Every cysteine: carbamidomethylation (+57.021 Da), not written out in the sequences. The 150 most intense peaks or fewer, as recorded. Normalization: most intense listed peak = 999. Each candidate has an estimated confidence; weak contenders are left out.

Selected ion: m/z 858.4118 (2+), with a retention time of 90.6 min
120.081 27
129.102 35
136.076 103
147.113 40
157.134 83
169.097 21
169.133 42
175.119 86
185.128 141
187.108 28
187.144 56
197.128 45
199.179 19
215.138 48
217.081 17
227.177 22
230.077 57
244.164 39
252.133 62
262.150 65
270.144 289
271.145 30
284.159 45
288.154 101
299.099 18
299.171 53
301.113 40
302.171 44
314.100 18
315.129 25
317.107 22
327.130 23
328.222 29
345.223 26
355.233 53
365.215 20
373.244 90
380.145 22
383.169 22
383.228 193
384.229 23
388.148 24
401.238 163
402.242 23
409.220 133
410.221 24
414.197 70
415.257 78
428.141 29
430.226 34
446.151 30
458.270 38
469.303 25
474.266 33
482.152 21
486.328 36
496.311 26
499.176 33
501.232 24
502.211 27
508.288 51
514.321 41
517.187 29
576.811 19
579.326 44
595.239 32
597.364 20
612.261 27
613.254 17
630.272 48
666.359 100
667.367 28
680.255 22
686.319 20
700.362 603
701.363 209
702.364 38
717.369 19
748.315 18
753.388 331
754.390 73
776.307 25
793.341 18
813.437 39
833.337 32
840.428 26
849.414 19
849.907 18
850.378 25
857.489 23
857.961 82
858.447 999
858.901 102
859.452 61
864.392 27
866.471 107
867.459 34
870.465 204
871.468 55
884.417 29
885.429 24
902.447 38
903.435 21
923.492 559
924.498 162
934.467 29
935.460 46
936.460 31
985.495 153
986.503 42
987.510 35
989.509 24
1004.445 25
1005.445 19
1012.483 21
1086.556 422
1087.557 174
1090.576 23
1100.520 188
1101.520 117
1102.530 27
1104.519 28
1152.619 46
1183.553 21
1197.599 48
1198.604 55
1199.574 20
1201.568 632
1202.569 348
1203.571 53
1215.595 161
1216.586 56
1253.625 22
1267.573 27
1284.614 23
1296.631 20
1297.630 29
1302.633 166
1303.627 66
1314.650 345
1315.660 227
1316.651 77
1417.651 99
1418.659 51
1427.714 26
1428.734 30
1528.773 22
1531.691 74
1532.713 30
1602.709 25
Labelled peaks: 175.12 -> y1+ +R; 262.15 -> y2+ +S; 409.22 -> y3+ +F; 508.29 -> y4+ +V; 579.33 -> y5+ +A; 666.36 -> y6+ +S; 753.39 -> y7+ +S; 866.47 -> y8+ +L; 923.49 -> y9+ +G; 1086.56 -> y10+ +Y; 1215.60 -> y11+ +E; 1302.63 -> y12+ +S; 1417.65 -> y13+ +D; 1531.69 -> y14+ +N; 185.13 -> b2+ +IA; 299.17 -> b3+ +N; 414.20 -> b4+ +D; 501.23 -> b5+ +S; 630.27 -> b6+ +E; 793.34 -> b7+ +Y; 1197.60 -> y11-H2O+; 1284.61 -> y12-H2O+; 612.26 -> b6-H2O+; 613.25 -> b6-NH3+; 776.31 -> b7-NH3+; 833.34 -> b8-NH3+; 157.13 -> a2+; 849.41 -> precursor-H2O++; 270.14 -> int(LSS-H2O); 288.15 -> int(LSS); 299.10 -> int(NDS-H2O); 301.11 -> int(AND); 317.11 -> int(NDS); 380.15 -> int(SEY); 388.15 -> int(ANDS); 446.15 -> int(NDSE); 120.08 -> F immonium; 136.08 -> Y immonium; 271.15 -> int(LSS-H2O) 13C; 410.22 -> y3+ 13C; 667.37 -> y6+ 13C; 754.39 -> y7+ 13C; 924.50 -> y9+ 13C; 1087.56 -> y10+ 13C; 1198.60 -> y11-H2O+ 13C; 1303.63 -> y12+ 13C; 1418.66 -> y13+ 13C
What it could be: {"IANDSEYGLSSAVFSR": "firm"}
Modified residues: none | Elemental formula: C74H114N20O27 | Share of listed intensity explained: 37% | Bonds covered: 14 of 15 | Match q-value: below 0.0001 | Measured neutral mass: 1714.809 Da

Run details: Digestion protease: trypsin. Mass spectrometer Orbitrap Exploris 480, fragmentation HCD.